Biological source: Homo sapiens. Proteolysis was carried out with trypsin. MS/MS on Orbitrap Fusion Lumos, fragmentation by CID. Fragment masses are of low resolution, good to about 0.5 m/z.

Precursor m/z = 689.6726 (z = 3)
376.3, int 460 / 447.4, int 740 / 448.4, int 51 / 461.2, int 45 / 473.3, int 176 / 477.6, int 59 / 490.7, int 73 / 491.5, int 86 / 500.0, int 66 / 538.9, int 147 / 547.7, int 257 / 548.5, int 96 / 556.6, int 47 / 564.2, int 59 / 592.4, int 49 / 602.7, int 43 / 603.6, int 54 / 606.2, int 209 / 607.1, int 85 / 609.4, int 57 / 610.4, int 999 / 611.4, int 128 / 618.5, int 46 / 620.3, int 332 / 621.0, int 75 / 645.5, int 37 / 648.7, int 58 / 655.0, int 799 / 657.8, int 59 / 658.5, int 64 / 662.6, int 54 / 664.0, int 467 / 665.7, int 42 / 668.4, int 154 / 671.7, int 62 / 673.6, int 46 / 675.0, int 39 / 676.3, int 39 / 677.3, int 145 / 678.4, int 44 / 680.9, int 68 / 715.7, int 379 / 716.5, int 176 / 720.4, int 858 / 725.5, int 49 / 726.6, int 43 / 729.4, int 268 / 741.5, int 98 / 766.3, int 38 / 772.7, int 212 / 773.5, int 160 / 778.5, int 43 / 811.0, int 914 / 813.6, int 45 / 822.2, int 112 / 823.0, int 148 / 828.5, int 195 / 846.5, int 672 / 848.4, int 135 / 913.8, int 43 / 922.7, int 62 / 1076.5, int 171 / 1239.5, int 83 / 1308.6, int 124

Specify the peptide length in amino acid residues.
13 residues in total.

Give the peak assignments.
m/z 376.3: y1 +K(+229.16)
m/z 447.4: y2 +A
m/z 610.4: y3 +Y
m/z 741.5: y4 +M
m/z 828.5: y5 +S
m/z 848.4: b5
m/z 473.3: b6^2 +P
m/z 1076.5: b7 +M
m/z 538.9: b7^2
m/z 1239.5: b8 +Y
m/z 620.3: b8^2
m/z 664.0: b9^2 +S
m/z 729.4: b10^2 +M
m/z 811.0: b11^2 +Y
m/z 846.5: b12^2 +A
m/z 592.4: y3-H2O
m/z 1308.6: b9-H2O
m/z 655.0: b9-H2O^2
m/z 720.4: b10-H2O^2
m/z 448.4: y2 13C
m/z 611.4: y3 13C

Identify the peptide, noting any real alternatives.
(+229.16)-LM(+15.99)NEDPMYSMYAK(+229.16), probability 0.98

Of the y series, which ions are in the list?
y1, y2, y3, y4 and y5.

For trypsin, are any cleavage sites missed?
Missed cleavages: none.

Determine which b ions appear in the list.
b5, b6, b7, b8, b9, b10, b11 and b12.